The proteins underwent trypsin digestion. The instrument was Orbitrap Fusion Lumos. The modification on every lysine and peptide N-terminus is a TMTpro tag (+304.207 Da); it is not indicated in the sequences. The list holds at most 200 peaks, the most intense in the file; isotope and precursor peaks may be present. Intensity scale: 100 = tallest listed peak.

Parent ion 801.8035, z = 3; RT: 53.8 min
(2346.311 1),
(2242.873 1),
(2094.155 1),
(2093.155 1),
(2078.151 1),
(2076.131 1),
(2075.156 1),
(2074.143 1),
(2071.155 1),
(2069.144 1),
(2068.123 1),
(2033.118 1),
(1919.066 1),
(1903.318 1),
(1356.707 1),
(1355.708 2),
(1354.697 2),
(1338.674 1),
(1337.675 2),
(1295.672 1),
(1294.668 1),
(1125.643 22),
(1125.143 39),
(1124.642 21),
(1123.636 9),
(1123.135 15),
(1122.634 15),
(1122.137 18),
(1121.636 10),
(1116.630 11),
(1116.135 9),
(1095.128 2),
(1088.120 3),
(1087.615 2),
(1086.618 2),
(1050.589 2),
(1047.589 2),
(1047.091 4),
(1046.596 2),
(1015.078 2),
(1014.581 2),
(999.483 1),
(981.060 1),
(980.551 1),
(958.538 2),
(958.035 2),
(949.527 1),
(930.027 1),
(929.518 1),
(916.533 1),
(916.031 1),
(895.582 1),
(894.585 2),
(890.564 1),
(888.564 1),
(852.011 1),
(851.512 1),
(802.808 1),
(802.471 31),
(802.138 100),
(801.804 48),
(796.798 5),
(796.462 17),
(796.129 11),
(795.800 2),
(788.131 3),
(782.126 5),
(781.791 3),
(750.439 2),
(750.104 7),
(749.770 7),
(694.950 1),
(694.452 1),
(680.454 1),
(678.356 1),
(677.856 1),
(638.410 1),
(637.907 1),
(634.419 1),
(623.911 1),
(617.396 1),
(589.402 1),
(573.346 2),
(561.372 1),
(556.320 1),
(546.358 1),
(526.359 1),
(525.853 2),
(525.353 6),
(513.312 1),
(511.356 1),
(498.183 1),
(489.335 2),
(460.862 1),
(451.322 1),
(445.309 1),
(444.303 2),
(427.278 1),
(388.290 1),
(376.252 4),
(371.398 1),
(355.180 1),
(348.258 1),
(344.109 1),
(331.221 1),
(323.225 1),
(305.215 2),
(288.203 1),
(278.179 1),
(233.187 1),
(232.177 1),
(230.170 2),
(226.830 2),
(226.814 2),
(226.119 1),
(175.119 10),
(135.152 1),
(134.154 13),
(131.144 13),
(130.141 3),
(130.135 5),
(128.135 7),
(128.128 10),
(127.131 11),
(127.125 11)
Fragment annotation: {"175.119": "y1", "331.221": "y2", "444.303": "y3", "573.346": "y4", "1354.697": "y11", "677.856": "y11++", "929.518": "y13++", "958.035": "y14++", "1014.581": "y15++", "376.252": "b1", "489.335": "b2", "546.358": "b3", "617.396": "b4", "525.353": "b5++", "637.907": "b7++", "694.452": "b8++", "851.512": "b11++", "916.031": "b12++", "980.551": "b13++", "427.278": "y3-NH3", "556.320": "y4-NH3", "999.483": "y8-NH3", "1337.675": "y11-NH3", "949.527": "y14-NH3++", "348.258": "a1", "589.402": "a4", "795.800": "precursor-H2O+++", "796.129": "precursor-NH3+++", "801.804": "precursor+++", "305.215": "tag ion", "127.125": "tag reporter", "127.131": "tag reporter", "128.128": "tag reporter", "128.135": "tag reporter", "130.135": "tag reporter", "130.141": "tag reporter", "131.144": "tag reporter", "134.154": "tag reporter", "135.152": "tag reporter", "445.309": "y3 isotope", "525.853": "b5++ isotope", "526.359": "b5++ 2nd isotope", "638.410": "b7++ isotope", "678.356": "y11++ isotope", "694.950": "b8++ isotope", "796.462": "precursor-NH3+++ isotope", "796.798": "precursor-NH3+++ 2nd isotope", "802.138": "precursor+++ isotope", "802.471": "precursor+++ 2nd isotope", "802.808": "precursor+++ 3rd isotope", "852.011": "b11++ isotope", "916.533": "b12++ isotope", "930.027": "y13++ isotope", "958.538": "y14++ isotope", "981.060": "b13++ isotope", "1015.078": "y15++ isotope", "1338.674": "y11-NH3 isotope", "1355.708": "y11 isotope", "1356.707": "y11 2nd isotope"}
Possible sequences:
1) ALGAKPQINAEEEIRR (99%)
PTMs: only the fixed ones
Theoretical neutral mass: 2402.3891 Da
Share of listed intensity explained: 59%
Cleavages seen: 12 of 15
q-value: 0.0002
Order taken from the database: P6-Q7, N9-E11